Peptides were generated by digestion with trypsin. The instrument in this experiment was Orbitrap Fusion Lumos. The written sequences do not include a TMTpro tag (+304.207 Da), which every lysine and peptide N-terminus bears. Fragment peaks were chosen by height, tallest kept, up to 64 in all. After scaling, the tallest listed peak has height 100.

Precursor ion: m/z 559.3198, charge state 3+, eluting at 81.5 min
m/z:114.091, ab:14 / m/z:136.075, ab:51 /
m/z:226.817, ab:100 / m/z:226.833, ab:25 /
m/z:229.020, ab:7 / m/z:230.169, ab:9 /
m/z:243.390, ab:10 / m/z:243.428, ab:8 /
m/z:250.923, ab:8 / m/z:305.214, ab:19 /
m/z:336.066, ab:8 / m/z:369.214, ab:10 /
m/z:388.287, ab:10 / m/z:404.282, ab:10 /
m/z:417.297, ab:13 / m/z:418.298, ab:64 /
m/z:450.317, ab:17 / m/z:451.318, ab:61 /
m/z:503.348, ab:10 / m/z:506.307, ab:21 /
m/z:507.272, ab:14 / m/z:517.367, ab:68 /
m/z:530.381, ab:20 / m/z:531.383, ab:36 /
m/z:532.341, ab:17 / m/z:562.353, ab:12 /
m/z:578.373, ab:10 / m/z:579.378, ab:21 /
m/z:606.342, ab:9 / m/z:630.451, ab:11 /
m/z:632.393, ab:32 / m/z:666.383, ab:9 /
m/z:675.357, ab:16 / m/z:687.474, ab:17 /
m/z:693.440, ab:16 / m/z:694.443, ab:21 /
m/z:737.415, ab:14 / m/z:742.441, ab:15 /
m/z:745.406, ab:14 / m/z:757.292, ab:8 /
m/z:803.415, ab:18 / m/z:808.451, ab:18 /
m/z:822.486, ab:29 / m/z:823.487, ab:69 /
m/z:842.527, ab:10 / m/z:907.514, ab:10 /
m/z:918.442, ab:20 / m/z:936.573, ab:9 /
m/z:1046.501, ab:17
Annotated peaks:
- 305.21: intact tag
- 418.30: b1
- 517.37: b2
- 630.45: b3
- 675.36: y5
- 687.47: b4
- 803.42: y7
- 918.44: y8
- 1046.50: y10
Hits:
1. LVIGADGANSWLR - 0.99
Mods: only the fixed ones; Intensity explained: 24%; Bonds covered: 7 of 12; Observed mass: 1674.938 Da; Residues the ladder does not order: G7-A8, N9-R13